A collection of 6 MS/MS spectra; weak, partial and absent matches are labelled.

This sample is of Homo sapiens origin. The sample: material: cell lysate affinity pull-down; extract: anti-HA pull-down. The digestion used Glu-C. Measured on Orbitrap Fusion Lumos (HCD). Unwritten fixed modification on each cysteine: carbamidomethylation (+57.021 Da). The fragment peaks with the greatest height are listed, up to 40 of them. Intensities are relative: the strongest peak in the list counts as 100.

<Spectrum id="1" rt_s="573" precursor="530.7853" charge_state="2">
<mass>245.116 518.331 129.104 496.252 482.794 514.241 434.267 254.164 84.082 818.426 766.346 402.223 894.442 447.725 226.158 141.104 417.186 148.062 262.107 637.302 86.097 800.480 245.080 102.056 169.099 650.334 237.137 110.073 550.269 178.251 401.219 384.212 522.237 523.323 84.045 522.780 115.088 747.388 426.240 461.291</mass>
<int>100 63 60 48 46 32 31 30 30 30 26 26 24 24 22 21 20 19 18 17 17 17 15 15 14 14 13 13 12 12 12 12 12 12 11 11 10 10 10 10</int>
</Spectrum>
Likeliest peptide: KAKQTLENE - probable, 90%
Molecular formula: C44H77N13O17 | Species: Homo sapiens
Fragment matches: 84.045 is imm E-H2O; 84.082 is imm K-NH3; 86.097 is imm L/I; 102.056 is imm E; 148.062 is y1; 245.080 is y2-NH3; 262.107 is y2

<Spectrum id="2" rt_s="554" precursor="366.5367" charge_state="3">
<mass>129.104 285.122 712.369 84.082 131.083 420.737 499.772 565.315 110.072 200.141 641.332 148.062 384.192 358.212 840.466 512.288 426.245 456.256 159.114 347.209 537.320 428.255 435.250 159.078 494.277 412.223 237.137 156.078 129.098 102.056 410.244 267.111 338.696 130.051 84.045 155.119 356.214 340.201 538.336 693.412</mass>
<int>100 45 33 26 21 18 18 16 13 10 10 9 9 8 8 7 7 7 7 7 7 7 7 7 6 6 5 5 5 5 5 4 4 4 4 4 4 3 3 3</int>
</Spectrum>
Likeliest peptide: VSAKAEKVHE - secure, 99%
Molecular formula: C47H80N14O16 | Species: Homo sapiens
Fragment matches: 84.045 is imm E-H2O; 84.082 is imm K-NH3; 102.056 is imm E; 110.072 is imm H; 130.051 is y1-H2O; 131.083 is int SA-CO; 148.062 is y1; 159.078 is int SA; 159.114 is a2; 200.141 is int AK; 237.137 is int VH; 267.111 is y2-H2O; 285.122 is y2; 358.212 is int SAKA; 384.192 is y3; 412.223 is y7-NH3^2+; 420.737 is y7^2+; 428.255 is int AEKV; 456.256 is y8^2+; 494.277 is y4-H2O; 499.772 is y9^2+; 512.288 is y4; 641.332 is y5; 712.369 is y6; 840.466 is y7

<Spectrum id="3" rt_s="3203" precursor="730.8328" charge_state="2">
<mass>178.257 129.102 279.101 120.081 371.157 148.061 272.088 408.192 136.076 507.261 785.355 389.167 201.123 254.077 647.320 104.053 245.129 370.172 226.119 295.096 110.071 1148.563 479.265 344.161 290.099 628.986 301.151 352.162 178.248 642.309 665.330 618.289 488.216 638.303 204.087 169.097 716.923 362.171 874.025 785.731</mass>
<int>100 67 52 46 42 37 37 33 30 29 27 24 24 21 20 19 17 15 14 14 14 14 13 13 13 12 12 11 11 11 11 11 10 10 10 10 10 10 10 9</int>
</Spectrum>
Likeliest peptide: DSSVIGTPFYVM[Oxidation]E - probable, 90%
Molecular formula: C65H97N13O23S | Species: Homo sapiens
Fragment matches: 104.053 is imm M; 120.081 is imm F; 136.076 is imm Y; 148.061 is y1; 272.088 is b3-H2O; 290.099 is b3; 295.096 is y2; 371.157 is b4-H2O; 389.167 is b4; 408.192 is int PFY; 507.261 is int PFYV; 642.309 is b7-H2O; 1148.563 is b11-H2O

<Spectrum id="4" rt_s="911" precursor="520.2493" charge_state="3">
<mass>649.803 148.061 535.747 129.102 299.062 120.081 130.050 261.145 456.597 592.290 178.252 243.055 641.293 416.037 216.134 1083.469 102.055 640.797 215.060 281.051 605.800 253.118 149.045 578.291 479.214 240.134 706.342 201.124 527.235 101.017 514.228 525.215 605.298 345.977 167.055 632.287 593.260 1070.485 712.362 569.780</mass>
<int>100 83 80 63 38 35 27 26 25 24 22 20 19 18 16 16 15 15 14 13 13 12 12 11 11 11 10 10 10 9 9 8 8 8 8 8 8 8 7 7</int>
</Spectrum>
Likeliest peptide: SKTKSHDDGNIDLE - probable, 90%
Molecular formula: C63H103N19O27 | Species: Homo sapiens
Fragment matches: 102.055 is imm E; 130.050 is y1-H2O; 148.061 is y1; 216.134 is b2; 261.145 is y2; 527.235 is b10-NH3^2+; 535.747 is b10^2+; 592.290 is b11^2+; 640.797 is b12-H2O^2+; 641.293 is b12-NH3^2+; 649.803 is b12^2+; 706.342 is b13^2+; 1070.485 is b10

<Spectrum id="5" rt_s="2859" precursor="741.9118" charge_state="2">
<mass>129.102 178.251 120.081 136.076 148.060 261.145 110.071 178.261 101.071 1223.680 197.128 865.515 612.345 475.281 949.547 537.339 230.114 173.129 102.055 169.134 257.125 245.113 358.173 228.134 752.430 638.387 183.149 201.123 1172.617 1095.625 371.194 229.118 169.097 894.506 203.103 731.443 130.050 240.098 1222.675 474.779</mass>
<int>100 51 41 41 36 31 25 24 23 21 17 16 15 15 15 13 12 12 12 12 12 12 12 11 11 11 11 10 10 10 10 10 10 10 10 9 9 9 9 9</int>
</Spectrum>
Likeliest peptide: [Gln->pyro-Glu]-QAIKITNLTQQLE - secure, 99%
Molecular formula: C65H111N17O22 | Species: Homo sapiens
Fragment matches: 101.071 is imm Q; 102.055 is imm E; 130.050 is y1-H2O; 148.060 is y1; 261.145 is y2; 358.173 is int TQQ; 371.194 is y3-H2O; 474.779 is b9-H2O^2+; 537.339 is b5; 638.387 is b6; 752.430 is b7; 865.515 is b8; 1222.675 is b11

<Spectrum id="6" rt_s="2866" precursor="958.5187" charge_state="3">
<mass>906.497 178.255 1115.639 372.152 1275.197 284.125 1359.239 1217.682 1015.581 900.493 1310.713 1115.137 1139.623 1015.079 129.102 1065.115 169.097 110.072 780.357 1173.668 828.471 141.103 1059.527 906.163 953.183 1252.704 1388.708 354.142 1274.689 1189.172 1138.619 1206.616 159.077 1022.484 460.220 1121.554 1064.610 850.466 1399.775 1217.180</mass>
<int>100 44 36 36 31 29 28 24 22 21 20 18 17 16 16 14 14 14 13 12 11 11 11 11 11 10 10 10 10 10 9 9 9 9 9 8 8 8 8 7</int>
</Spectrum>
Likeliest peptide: GTPADGFTVLSTKSLFLGQKLNLIHSE - uncertain, 60%
Fragment matches: 110.072 is imm H; 159.077 is b2; 354.142 is y3-H2O; 372.152 is y3; 1138.619 is y10; 1399.775 is y26-H2O^2+